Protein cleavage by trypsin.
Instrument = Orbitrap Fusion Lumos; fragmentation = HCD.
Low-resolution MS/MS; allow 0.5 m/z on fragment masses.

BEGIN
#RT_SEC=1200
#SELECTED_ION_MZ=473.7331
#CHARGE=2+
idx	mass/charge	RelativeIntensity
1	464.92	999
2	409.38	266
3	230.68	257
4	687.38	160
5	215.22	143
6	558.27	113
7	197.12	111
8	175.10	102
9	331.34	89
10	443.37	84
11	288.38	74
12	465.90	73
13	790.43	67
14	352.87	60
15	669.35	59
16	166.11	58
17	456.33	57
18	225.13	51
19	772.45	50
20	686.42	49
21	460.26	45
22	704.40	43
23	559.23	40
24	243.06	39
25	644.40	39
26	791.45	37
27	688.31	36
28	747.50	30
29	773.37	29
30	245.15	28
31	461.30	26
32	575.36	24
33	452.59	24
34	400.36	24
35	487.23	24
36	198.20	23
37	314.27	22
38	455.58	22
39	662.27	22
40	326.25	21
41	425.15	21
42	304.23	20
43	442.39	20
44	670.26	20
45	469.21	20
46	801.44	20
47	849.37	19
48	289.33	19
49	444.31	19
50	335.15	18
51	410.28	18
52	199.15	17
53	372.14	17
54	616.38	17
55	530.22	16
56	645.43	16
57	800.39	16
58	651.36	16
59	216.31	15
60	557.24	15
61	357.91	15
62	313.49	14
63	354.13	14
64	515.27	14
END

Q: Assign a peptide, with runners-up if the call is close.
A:
- ELEDERR 99%

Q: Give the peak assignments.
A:
175.10,y1
331.34,y2
460.26,y3
575.36,y4
704.40,y5
409.38,y6^2
243.06,b2
487.23,b4
772.45,b6
314.27,y2-NH3
443.37,y3-NH3
558.27,y4-NH3
686.42,y5-H2O
687.38,y5-NH3
225.13,b2-H2O
469.21,b4-H2O
215.22,a2
464.92,precursor-H2O^2
444.31,y3-NH3 M+1
559.23,y4-NH3 M+1
688.31,y5-NH3 M+1
773.37,b6 M+1

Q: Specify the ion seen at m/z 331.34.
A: It is y2 at m/z 331.34: the last 2 residues (RR), charge 1+.

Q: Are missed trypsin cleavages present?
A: Missed cleavage count: 1; located after R6.

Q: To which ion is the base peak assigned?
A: The ion precursor-H2O^2 gives the peak at m/z 464.92; it corresponds to the whole peptide after loss of water.